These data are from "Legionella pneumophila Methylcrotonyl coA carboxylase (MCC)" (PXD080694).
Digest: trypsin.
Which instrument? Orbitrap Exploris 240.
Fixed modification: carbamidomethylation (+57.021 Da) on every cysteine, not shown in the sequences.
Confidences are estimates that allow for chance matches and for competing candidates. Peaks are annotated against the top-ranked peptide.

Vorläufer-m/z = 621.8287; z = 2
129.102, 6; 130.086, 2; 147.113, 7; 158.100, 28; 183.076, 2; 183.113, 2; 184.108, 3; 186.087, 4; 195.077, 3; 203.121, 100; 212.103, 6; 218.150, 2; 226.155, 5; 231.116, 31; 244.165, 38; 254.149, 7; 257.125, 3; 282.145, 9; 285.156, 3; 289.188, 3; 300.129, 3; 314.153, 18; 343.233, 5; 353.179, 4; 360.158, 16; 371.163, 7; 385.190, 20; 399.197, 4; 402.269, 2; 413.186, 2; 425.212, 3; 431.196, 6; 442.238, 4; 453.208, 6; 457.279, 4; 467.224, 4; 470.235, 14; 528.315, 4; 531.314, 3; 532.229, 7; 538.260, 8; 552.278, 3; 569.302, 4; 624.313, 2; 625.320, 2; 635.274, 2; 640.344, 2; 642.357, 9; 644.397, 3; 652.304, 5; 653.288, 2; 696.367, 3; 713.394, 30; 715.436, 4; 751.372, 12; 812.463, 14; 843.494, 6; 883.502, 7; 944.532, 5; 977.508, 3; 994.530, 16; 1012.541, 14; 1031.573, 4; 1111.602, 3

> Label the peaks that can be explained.
y1 +K 147.11
y2 +P 244.17
y3 +V 343.23
y4 +N 457.28
y5 +A 528.32
y6 +N 642.36
y7 +A 713.39
y8 +V 812.46
y9 +A 883.50
y10 +T(+27.99) 1012.54
y11 +V 1111.60
b2 +MV 231.12
b3 +T(+27.99) 360.16
b4 +A 431.20
y1-H2O 129.10
y1-NH3 130.09
y2-H2O 226.16
y7-NH3 696.37
y10-H2O 994.53
b4-H2O 413.19
a2 203.12
internal-AN 186.09
internal-ANA 257.13
internal-VAN 285.16
internal-NAN 300.13
internal-NANV 399.20

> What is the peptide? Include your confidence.
MVT(+27.99)AVANANVPK
How sure: probable

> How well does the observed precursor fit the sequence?
Calculated m/z: 621.8292; error: -0.8 ppm.

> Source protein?
Propionyl CoA carboxylase beta subunit (lpg1827, Q5ZUH1, Legionella pneumophila), residues 397 to 408.